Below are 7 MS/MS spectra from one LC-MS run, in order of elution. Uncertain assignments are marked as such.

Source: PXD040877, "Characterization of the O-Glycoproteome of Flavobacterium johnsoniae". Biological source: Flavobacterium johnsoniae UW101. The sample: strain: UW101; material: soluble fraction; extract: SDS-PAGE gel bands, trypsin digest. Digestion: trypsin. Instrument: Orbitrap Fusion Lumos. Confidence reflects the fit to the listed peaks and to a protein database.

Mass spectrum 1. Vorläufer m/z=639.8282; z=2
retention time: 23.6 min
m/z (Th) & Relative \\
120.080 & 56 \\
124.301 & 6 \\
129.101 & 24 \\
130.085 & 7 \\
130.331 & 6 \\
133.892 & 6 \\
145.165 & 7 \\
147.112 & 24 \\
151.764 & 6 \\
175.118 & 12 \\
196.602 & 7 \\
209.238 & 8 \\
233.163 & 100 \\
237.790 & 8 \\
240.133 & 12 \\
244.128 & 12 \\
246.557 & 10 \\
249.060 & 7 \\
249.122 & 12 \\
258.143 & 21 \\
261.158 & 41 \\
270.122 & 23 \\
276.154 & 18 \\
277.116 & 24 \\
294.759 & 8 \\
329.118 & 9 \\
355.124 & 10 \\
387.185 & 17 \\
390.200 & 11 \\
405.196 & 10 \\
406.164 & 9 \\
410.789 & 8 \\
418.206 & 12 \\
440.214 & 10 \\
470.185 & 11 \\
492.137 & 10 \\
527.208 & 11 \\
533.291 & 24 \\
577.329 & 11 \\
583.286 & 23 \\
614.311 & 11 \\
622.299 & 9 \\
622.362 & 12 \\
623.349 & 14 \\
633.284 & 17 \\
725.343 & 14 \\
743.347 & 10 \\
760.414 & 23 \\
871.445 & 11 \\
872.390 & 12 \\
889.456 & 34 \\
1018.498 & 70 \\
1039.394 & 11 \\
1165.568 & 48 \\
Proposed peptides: {"IFEENIKEEK": "confident"}
Modifications: none
Organism: Flavobacterium johnsoniae
Precursor neutral mass: 1277.642 Da
Identified fragments:
immonium F: 120.08
y1-H2O: 129.10
y1-NH3: 130.09
y1: 147.11
a2: 233.16
internal FE-CO: 249.12
y2-H2O: 258.14
b2: 261.16
y2: 276.15
internal FE: 277.12
y3-H2O: 387.19
b3: 390.20
y3: 405.20
y4: 533.29
y9 2+: 583.29
b5: 633.28
y6: 760.41
y7-H2O: 871.45
y7: 889.46
y8: 1018.50
y9: 1165.57

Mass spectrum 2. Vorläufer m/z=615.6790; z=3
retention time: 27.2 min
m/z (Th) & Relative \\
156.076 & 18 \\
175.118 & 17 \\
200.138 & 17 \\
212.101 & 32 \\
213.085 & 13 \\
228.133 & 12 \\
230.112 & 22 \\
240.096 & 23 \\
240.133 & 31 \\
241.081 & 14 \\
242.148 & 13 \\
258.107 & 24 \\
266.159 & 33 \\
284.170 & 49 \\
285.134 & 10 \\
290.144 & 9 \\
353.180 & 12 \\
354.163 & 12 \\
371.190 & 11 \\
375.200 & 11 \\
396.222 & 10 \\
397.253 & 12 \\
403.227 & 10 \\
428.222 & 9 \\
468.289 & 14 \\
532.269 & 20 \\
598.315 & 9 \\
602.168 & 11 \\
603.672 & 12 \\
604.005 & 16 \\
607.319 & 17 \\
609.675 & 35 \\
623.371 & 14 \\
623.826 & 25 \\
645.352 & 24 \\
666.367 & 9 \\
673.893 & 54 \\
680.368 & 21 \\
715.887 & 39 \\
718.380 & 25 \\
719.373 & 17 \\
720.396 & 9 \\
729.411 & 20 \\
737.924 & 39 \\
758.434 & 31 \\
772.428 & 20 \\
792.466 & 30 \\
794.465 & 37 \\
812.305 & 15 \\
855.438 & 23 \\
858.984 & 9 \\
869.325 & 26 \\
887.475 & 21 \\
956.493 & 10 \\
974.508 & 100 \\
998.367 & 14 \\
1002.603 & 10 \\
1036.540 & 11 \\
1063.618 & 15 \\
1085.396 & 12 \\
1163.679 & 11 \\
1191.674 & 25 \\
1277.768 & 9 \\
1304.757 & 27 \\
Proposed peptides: {"QELQTSRPLPNIALHK": "confident"}
Modifications: none
Organism: Flavobacterium johnsoniae
Precursor neutral mass: 1844.015 Da
Identified fragments:
internal NI-CO: 200.14
internal PN: 212.10
internal NI: 228.13
a2: 230.11
b2-H2O: 240.10
b2-NH3: 241.08
internal LQ: 242.15
b2: 258.11
y2-H2O: 266.16
y2: 284.17
b3-H2O: 353.18
b3-NH3: 354.16
b3: 371.19
internal PNIA: 396.22
y3: 397.25
y4: 468.29
prec-H2O 3+: 609.68
y11 2+: 623.37
b11-H2O 2+: 623.83
y12 2+: 673.89
b12-H2O 2+: 680.37
b13-H2O 2+: 715.89
y13-NH3 2+: 729.41
y13 2+: 737.92
b14-H2O 2+: 772.43
y7: 792.47
y14 2+: 794.47
y15 2+: 858.98
y9: 1002.60
b9-NH3: 1036.54
Likely co-fragmented peptide: EKSELLEIDR, 2+, precursor 616.33. Ions: y1 175.12, y2 290.14, y3 403.23, y4 532.27, y5 645.35, y6 758.43, y7 887.48, y8 974.51

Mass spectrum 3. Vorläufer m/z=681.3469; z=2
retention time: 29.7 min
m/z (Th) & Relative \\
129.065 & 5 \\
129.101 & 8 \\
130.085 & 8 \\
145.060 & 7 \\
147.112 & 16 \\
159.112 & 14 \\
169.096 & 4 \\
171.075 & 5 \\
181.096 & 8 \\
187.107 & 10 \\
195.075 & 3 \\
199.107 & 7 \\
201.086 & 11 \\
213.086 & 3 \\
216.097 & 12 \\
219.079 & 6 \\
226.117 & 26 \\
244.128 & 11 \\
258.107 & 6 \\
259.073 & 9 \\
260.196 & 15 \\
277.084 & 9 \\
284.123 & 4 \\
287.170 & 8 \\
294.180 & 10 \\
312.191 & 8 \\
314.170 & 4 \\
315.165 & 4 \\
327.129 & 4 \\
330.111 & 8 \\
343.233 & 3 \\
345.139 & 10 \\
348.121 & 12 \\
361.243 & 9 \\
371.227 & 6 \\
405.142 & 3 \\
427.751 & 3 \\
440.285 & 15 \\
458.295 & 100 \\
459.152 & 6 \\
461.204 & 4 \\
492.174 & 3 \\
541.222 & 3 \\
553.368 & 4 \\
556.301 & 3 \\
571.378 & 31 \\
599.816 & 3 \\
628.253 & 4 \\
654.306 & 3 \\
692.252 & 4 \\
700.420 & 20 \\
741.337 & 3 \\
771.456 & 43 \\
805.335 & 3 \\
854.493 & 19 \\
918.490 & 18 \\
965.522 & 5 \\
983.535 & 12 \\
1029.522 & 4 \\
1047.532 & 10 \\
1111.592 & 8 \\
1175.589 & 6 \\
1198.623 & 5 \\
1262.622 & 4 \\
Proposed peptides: {"VSGAEM[Oxidation]AELPTIK": "confident"}
Modifications: oxidation on M6
Organism: Flavobacterium johnsoniae
Precursor neutral mass: 1360.679 Da
Identified fragments:
internal GA: 129.07
y1-H2O: 129.10
y1-NH3: 130.09
internal SG: 145.06
y1: 147.11
a2: 159.11
b2-H2O: 169.10
internal PT-H2O: 181.10
b2: 187.11
internal PT: 199.11
internal AE: 201.09
internal SGA: 216.10
internal M[Oxidation]A: 219.08
b3-H2O: 226.12
b3: 244.13
internal GAE: 258.11
internal EM[Oxidation]-H2O: 259.07
y2: 260.20
internal EM[Oxidation]: 277.08
a4: 287.17
internal LPT-H2O: 294.18
internal LPT: 312.19
internal AEL: 314.17
b4: 315.17
internal AEM[Oxidation]-H2O: 330.11
y3-H2O: 343.23
internal SGAE: 345.14
internal AEM[Oxidation]: 348.12
y3: 361.24
internal GAEM[Oxidation]: 405.14
y4-H2O: 440.29
y4: 458.30
internal M[Oxidation]AEL: 461.20
y5-H2O: 553.37
y5: 571.38
y6: 700.42
y7: 771.46
y8-CH4SO: 854.49
y8: 918.49
y9-CH4SO: 983.54
y9-H2O: 1029.52
y9: 1047.53
y11-CH4SO: 1111.59
y11: 1175.59
y12-CH4SO: 1198.62
y12: 1262.62

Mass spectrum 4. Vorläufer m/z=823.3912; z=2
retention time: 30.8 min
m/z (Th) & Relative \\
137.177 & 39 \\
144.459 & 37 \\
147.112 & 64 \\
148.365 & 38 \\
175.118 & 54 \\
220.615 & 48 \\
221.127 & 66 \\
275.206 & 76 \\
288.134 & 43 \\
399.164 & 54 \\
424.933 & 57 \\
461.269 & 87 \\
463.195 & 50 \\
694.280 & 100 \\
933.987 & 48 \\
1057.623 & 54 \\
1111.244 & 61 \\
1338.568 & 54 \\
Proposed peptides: {"[Gln->pyro-Glu]-QGFTNYQYTVADKK": "fairly confident"}
Modifications: cyclisation to pyroglutamate on the N-terminus
Organism: Flavobacterium johnsoniae
Precursor neutral mass: 1644.768 Da
Identified fragments:
y1: 147.11
y2: 275.21
a3: 288.13
b4-H2O: 399.16
y4: 461.27
b6: 694.28

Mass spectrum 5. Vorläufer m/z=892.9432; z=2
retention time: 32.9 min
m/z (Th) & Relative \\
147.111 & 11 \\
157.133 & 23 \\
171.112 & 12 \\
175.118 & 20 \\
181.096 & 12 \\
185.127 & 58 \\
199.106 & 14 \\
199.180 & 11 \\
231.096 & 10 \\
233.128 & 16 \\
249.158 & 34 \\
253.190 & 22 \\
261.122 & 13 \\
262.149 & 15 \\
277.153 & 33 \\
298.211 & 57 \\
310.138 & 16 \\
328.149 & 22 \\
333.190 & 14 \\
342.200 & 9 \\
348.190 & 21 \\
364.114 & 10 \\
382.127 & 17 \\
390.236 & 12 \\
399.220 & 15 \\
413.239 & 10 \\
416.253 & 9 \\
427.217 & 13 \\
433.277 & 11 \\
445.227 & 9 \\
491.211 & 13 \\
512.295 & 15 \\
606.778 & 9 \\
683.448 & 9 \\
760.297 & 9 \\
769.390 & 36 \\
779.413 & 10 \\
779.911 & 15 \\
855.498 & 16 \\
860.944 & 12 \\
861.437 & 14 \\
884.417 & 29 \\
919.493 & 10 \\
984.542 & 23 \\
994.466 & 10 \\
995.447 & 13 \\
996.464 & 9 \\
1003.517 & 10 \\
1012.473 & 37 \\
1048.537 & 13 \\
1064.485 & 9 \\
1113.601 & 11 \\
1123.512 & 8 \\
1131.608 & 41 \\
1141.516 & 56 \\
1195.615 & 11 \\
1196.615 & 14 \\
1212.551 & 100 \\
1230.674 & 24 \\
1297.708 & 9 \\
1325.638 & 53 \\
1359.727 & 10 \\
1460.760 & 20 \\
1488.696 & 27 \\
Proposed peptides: {"YPTEVFEGDRLAM[Oxidation]LK": "fairly confident"}
Modifications: oxidation on M13
Organism: Flavobacterium johnsoniae
Precursor neutral mass: 1783.872 Da
Identified fragments:
y1: 147.11
a2: 233.13
b2: 261.12
b4: 491.21
y6-CH4SO: 683.45
y8-CH4SO: 855.50
prec-CH4SO 2+: 860.94
prec-NH3 2+: 884.42
y8: 919.49
y9-CH4SO: 984.54
y9: 1048.54
y10-CH4SO: 1131.61
y10: 1195.62
y10 iso1: 1196.62
y11-CH4SO: 1230.67
y12-CH4SO: 1359.73
y13-CH4SO: 1460.76

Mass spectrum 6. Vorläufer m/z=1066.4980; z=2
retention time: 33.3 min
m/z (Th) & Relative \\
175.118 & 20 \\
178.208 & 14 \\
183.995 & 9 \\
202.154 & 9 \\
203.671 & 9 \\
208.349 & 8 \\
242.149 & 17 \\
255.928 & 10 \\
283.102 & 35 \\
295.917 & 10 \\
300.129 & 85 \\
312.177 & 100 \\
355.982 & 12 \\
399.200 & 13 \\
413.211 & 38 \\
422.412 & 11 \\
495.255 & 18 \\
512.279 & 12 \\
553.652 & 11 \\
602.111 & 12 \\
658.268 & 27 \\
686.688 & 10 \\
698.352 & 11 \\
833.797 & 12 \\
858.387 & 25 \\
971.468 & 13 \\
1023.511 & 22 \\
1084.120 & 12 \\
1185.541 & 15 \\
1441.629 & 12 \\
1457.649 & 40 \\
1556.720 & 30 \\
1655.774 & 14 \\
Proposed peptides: {"NGQIVVGNTM[Oxidation]MLSLAC[Carbamidomethyl]DHR": "tentative", "NGQIVVGNTMM[Oxidation]LSLAC[Carbamidomethyl]DHR": "tentative"}
Localization is not certain.
Organism: Flavobacterium johnsoniae
Precursor neutral mass: 2130.981 Da
Identified fragments (best match):
y1: 175.12
internal QI: 242.15
b3-NH3: 283.10
b3: 300.13
y2: 312.18
b4: 413.21
b5-NH3: 495.26
b5: 512.28
y5: 658.27
y7: 858.39
y8: 971.47
y10-CH4SO: 1185.54
y13-CH4SO: 1457.65
y14-CH4SO: 1556.72

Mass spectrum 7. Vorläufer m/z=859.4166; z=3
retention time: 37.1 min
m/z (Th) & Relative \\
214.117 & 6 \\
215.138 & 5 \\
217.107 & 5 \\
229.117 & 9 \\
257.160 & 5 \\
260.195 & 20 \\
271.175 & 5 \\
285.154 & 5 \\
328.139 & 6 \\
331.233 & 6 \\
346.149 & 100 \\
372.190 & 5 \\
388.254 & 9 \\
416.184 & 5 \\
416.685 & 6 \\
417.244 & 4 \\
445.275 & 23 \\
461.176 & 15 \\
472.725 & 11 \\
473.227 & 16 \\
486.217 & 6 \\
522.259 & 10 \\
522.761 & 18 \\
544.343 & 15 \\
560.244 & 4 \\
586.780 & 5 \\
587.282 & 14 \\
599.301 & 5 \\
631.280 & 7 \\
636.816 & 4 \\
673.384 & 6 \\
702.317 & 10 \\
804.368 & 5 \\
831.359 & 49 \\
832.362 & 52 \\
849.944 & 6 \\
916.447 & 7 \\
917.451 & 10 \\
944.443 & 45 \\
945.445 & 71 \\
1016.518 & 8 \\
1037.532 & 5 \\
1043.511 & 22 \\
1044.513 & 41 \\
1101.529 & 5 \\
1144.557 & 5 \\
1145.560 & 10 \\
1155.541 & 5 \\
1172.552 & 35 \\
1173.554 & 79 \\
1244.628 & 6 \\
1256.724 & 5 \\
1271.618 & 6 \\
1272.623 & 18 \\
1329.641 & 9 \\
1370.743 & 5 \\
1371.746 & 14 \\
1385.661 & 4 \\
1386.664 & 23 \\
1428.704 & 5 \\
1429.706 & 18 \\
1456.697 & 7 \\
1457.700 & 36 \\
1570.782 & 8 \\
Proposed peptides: {"ELFM[Oxidation]SQPAVSQQISM[Oxidation]LEAHVGNK": "tentative"}
Precursor neutral mass: 2575.228 Da
Identified fragments:
a2: 215.14
b3-H2O: 372.19
y4: 417.24
y11-NH3 2+: 599.30
b7-H2O: 831.36
b7-NH3: 832.36
y10-CH4SO: 1037.53
y10: 1101.53
b13-H2O: 1457.70